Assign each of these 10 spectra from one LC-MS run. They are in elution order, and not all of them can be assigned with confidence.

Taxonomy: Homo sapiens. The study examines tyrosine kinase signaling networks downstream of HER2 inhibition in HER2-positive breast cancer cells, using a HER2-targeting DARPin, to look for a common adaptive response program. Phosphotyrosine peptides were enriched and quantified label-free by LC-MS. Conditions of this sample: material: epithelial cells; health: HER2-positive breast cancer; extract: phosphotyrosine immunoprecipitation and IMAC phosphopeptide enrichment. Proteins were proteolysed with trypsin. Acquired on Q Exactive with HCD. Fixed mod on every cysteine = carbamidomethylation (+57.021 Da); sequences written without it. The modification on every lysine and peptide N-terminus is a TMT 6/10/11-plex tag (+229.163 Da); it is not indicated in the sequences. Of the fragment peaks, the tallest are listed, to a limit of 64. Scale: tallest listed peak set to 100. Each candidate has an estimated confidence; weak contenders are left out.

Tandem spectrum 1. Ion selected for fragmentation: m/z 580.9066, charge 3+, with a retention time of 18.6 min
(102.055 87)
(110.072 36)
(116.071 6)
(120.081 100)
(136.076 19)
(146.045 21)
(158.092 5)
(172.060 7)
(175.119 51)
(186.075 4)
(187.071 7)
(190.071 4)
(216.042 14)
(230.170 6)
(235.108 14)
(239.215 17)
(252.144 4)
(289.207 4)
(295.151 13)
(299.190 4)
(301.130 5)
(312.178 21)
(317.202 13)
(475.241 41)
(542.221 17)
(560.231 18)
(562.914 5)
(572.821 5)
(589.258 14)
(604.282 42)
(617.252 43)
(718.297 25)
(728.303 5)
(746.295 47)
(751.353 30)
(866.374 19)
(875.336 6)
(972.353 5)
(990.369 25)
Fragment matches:
175.119 → y1
312.178 → y2
475.241 → y3
604.282 → y4
751.353 → y5
866.374 → y6
317.202 → b1
560.231 → b2
617.252 → b3
746.295 → b4
875.336 → b5
990.369 → b6
158.092 → y1-NH3
295.151 → y2-NH3
542.221 → b2-H2O
972.353 → b6-H2O
289.207 → a1
589.258 → a3
718.297 → a4
187.071 → internal GE
301.130 → internal YH
102.055 → imm(E)
110.072 → imm(H)
120.081 → imm(F)
136.076 → imm(Y)
216.042 → imm(Y(ph))
230.170 → cleaved tag
Top candidate: SY(ph)GEEDFEYHR
P(correct): 0.99
Could also be: none
Order not fixed by the main ion series: none

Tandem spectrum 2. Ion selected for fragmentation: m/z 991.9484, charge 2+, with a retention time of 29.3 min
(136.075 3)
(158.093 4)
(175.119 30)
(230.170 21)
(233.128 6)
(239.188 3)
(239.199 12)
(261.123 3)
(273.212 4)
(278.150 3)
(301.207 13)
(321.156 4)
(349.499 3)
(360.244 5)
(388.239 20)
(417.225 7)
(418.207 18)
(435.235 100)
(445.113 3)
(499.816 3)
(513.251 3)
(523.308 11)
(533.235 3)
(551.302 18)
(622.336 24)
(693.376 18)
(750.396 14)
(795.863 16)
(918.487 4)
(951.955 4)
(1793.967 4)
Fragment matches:
175.119 → y1
435.235 → y3
301.207 → b1
388.239 → b2
551.302 → b3
622.336 → b4
693.376 → b5
750.396 → b6
918.487 → b8
158.093 → y1-NH3
321.156 → y2-NH3
417.225 → y3-H2O
418.207 → y3-NH3
533.235 → y4-NH3
273.212 → a1
360.244 → a2
523.308 → a3
233.128 → internal PY-CO
261.123 → internal PY
445.113 → internal SNY(ph)
136.075 → imm(Y)
230.170 → cleaved tag
Top candidate: ASYAAGPASNY(ph)ADPYR
P(correct): 0.65
Could also be: ASYAAGPAS(ph)NYADPYR - 0.30
The site of the modification is ambiguous.

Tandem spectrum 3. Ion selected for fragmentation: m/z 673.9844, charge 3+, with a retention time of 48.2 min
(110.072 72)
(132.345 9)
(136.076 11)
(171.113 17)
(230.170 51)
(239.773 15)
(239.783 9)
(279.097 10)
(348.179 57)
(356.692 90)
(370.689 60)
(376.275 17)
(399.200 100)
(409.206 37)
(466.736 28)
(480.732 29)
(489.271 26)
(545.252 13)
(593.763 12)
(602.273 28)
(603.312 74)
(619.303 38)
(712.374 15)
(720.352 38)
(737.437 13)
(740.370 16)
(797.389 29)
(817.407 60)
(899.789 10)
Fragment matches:
376.275 → y1
619.303 → y2
720.352 → y3
817.407 → y4
409.206 → y4^2+
489.271 → b2
603.312 → b3
740.370 → b4
370.689 → b4^2+
797.389 → b5
399.200 → b5^2+
480.732 → b6^2+
545.252 → b7^2+
602.273 → b8^2+
593.763 → b8-NH3^2+
712.374 → a4
110.072 → imm(H)
136.076 → imm(Y)
230.170 → cleaved tag
Top candidate: MQNHGYENPTY(ph)K
P(correct): 0.99
Could also be: none
Order not fixed by the main ion series: M1-Q2

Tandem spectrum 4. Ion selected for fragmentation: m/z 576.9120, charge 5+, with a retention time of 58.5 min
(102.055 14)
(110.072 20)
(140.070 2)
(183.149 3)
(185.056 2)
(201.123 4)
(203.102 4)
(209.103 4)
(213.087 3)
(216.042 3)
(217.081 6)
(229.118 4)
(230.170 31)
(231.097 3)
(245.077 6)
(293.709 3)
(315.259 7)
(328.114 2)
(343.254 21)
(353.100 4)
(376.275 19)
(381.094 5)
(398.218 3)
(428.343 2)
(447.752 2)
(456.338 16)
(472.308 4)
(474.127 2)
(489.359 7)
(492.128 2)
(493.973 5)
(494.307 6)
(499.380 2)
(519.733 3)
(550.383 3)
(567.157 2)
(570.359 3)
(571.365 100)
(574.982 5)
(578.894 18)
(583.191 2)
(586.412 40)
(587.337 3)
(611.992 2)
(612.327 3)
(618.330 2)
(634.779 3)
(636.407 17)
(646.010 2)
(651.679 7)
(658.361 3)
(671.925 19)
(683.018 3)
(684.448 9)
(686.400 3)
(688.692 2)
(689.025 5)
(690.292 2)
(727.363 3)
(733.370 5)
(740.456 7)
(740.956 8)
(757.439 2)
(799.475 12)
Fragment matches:
376.275 → y1
489.359 → y2
586.412 → y3
293.709 → y3^2+
550.383 → y6^2+
578.894 → y7^2+
636.407 → y8^2+
671.925 → y9^2+
740.456 → y10^2+
493.973 → y10^3+
574.982 → y11^3+
651.679 → y13^3+
343.254 → b1
456.338 → b2
571.365 → b3
684.448 → b4
799.475 → b5
315.259 → a1
428.343 → a2
201.123 → internal LD-CO
203.102 → internal ET-CO
209.103 → internal HA
213.087 → internal ET-H2O
217.081 → internal DE-CO
229.118 → internal LD
231.097 → internal ET
245.077 → internal DE
353.100 → internal Y(ph)H-CO
381.094 → internal Y(ph)H
472.308 → internal GGK
474.127 → internal TEY(ph)
567.157 → internal Y(ph)HAD
587.337 → internal DGGK
102.055 → imm(E)
110.072 → imm(H)
216.042 → imm(Y(ph))
230.170 → cleaved tag
494.307 → y10^3+ iso1
740.956 → y10^2+ iso1
Top candidate: LLDIDETEY(ph)HADGGKVPIK
P(correct): 0.60
Could also be: LLDIDET(ph)EYHADGGKVPIK - 0.35
The site of the modification is ambiguous.

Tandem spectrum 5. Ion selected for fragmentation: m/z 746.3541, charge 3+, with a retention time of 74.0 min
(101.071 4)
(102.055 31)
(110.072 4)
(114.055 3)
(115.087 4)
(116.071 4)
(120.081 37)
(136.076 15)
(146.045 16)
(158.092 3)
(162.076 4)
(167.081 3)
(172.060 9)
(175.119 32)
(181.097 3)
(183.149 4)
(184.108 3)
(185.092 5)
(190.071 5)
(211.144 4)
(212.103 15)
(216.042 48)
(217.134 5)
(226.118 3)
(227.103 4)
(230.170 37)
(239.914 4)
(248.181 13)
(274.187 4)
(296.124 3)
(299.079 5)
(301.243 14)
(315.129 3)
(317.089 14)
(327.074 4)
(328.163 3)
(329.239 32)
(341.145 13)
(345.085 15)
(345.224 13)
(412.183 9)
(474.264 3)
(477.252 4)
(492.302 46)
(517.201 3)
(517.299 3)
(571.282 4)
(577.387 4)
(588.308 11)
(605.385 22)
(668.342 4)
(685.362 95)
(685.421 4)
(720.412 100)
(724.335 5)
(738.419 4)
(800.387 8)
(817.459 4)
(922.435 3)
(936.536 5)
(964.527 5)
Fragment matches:
175.119 → y1
274.187 → y2
345.224 → y3
474.264 → y4
588.308 → y5
685.362 → y6
800.387 → y7
329.239 → b1
492.302 → b2
605.385 → b3
720.412 → b4
817.459 → b5
964.527 → b6
158.092 → y1-NH3
571.282 → y5-NH3
668.342 → y6-NH3
301.243 → a1
577.387 → a3
936.536 → a6
184.108 → internal PN-CO
212.103 → internal PN
315.129 → internal NEA
317.089 → internal TY(ph)-CO
327.074 → internal TY(ph)-H2O
341.145 → internal PNE
345.085 → internal TY(ph)
412.183 → internal PNEA
102.055 → imm(E)
120.081 → imm(F)
136.076 → imm(Y)
216.042 → imm(Y(ph))
230.170 → cleaved tag
Top candidate: VYIDPFTY(ph)EDPNEAVR
P(correct): 0.90
Could also be: VYIDPFT(ph)YEDPNEAVR - 0.10
The site of the modification is ambiguous.
Order not fixed by the main ion series: T7-E9

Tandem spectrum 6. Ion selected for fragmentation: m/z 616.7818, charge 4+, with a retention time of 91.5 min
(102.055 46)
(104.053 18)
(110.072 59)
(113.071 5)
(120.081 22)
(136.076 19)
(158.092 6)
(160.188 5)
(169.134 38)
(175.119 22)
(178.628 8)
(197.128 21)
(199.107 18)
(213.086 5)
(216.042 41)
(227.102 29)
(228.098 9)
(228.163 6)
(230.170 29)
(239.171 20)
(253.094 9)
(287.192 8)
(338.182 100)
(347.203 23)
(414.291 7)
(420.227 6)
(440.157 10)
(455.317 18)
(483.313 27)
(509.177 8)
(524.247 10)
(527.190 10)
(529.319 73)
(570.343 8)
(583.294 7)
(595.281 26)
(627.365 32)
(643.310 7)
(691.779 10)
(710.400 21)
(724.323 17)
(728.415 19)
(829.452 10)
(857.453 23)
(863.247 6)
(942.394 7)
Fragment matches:
175.119 → y1
338.182 → y2
524.247 → y4
595.281 → y5
724.323 → y6
942.394 → y8
287.192 → b1
483.313 → b3
570.343 → b4
627.365 → b5
728.415 → b6
857.453 → b7
158.092 → y1-NH3
710.400 → b6-H2O
455.317 → a3
169.134 → internal PV-CO
197.128 → internal PV
199.107 → internal EP-CO
227.102 → internal EP
440.157 → internal PVY(ph)
527.190 → internal PVY(ph)S
102.055 → imm(E)
104.053 → imm(M)
136.076 → imm(Y)
216.042 → imm(Y(ph))
230.170 → cleaved tag
Top candidate: GPVSGTEPEPVY(ph)SMEAADYR
P(correct): 0.98
Could also be: none
Order not fixed by the main ion series: P2-V3, P8-Y12, S13-M14, A17-D18

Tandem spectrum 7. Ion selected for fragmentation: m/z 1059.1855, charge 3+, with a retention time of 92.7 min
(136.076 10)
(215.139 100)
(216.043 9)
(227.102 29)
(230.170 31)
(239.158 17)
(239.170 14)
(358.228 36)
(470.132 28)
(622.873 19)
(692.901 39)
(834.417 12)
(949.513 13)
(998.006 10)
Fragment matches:
215.139 → y2
358.228 → b2
622.873 → b8^2+
998.006 → b15^2+
692.901 → b10-H3PO4^2+
227.102 → internal PE
470.132 → internal PEY(ph)
136.076 → imm(Y)
216.043 → imm(Y(ph))
230.170 → cleaved tag
Top candidate: GAPPSTFKGT(ph)PTAENPEY(ph)LGLDVPV
P(correct): 0.50
Could also be: something unlisted - 0.50

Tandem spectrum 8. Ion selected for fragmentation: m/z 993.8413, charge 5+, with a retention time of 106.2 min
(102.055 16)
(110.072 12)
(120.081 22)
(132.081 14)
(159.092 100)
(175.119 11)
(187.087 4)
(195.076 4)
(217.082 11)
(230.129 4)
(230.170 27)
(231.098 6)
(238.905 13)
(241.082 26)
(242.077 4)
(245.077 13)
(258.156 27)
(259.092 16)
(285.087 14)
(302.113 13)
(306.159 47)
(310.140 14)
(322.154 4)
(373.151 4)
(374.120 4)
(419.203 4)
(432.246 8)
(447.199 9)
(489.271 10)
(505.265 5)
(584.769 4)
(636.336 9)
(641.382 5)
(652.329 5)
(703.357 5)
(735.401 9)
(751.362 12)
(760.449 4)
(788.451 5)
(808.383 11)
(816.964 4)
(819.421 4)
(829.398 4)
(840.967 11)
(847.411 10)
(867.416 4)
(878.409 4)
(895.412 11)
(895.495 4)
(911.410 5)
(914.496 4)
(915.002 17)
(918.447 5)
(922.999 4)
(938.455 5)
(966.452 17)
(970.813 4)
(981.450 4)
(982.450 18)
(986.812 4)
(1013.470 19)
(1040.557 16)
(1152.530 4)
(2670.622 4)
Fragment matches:
175.119 → y1
306.159 → y2
1040.557 → y10
840.967 → y14^2+
914.496 → y15^2+
432.246 → b2
489.271 → b3
636.336 → b4
751.362 → b5
808.383 → b6
895.412 → b7
966.452 → b8
867.416 → a7
938.455 → a8
217.082 → internal DE-CO
231.098 → internal EE-CO
241.082 → internal EE-H2O
245.077 → internal DE
259.092 → internal EE
310.140 → internal PPD
374.120 → internal DEE
447.199 → internal PPDH
641.382 → internal PGKE
102.055 → imm(E)
110.072 → imm(H)
120.081 → imm(F)
159.092 → imm(W)
230.170 → cleaved tag
Top candidate: MAGFDGSAW(ox)DEEEEEPPDHQY(ph)YNDFPGKEPPLGGVVDMR
P(correct): 0.50
Could also be: MAGFDGSAWDEEEEEPPDH(ox)QY(ph)YNDFPGKEPPLGGVVDMR - 0.20; MAGFDGSAWDEEEEEP(ox)PDHQY(ph)YNDFPGKEPPLGGVVDMR - 0.10; MAGFDGSAWDEEEEEPP(ox)DHQY(ph)YNDFPGKEPPLGGVVDMR - 0.10; something unlisted - 0.10
The site of the modification is ambiguous.

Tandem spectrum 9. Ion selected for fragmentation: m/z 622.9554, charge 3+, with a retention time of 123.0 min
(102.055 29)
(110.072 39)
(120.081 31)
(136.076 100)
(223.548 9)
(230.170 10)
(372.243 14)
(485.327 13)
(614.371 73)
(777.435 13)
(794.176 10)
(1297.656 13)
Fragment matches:
372.243 → b2
485.327 → b3
614.371 → b4
777.435 → b5
102.055 → y1-H2O
110.072 → imm(H)
120.081 → imm(F)
136.076 → imm(Y)
230.170 → cleaved tag
Top candidate: AALEYLGSFDHY(ph)AT
P(correct): 0.60
Could also be: AALEYLGS(ph)FDHYAT - 0.15; AALEYLGSFDHYAT(ph) - 0.10; something unlisted - 0.15
The site of the modification is ambiguous.

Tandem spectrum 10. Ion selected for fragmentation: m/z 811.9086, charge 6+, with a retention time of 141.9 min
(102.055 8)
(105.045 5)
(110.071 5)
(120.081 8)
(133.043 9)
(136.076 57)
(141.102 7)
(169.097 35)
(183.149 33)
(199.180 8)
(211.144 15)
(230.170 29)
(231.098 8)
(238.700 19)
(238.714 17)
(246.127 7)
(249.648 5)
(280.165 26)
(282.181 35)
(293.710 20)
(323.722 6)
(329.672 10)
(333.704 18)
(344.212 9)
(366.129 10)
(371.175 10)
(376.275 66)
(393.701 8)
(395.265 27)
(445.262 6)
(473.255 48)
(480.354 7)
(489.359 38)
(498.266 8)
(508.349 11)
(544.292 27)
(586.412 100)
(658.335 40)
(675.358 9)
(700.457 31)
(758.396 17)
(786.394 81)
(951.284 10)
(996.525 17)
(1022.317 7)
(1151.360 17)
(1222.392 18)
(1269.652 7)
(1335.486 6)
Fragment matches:
376.275 → y1
489.359 → y2
586.412 → y3
293.710 → y3^2+
700.457 → y4
344.212 → b1
473.255 → b2
544.292 → b3
658.335 → b4
786.394 → b5
996.525 → b7
1269.652 → b9
445.262 → a2
758.396 → a5
141.102 → internal PA-CO
169.097 → internal PA
183.149 → internal PL-CO
211.144 → internal PL
231.098 → internal TE
282.181 → internal LPA
366.129 → internal SDY
371.175 → internal PLC
395.265 → internal LPAL
508.349 → internal PALLI
102.055 → imm(E)
110.071 → imm(H)
133.043 → imm(C(cam))
136.076 → imm(Y)
230.170 → cleaved tag
Top candidate: NEANQPLCLPALLIYTEASDYIPDDHQDY(ph)AEALINPIK
P(correct): 0.30
Could also be: NEANQPLCLPALLIYTEASDY(ph)IPDDHQDYAEALINPIK - 0.20; NEANQPLCLPALLIY(ph)TEASDYIPDDHQDYAEALINPIK - 0.20; NEANQPLCLPALLIYTEAS(ph)DYIPDDHQDYAEALINPIK - 0.10; something unlisted - 0.20
The site of the modification is ambiguous.